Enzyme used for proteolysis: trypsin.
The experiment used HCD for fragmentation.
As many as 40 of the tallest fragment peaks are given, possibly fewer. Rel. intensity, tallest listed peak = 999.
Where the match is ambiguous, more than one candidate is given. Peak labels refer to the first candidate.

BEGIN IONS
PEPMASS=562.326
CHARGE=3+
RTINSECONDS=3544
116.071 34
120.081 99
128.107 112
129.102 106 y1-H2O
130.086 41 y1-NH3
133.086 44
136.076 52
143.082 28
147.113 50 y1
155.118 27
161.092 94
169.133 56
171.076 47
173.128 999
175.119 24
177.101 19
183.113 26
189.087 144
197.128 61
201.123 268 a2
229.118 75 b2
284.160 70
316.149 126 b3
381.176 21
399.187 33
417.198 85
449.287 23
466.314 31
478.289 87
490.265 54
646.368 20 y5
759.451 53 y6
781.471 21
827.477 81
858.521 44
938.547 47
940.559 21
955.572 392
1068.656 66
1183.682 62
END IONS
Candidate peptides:
1. EVSVRNQILELEKK: low, 50%
2. KYPILDDKPINQLK: very low, 5%
3. anything else: low, 45%
Different peptides fit this precursor.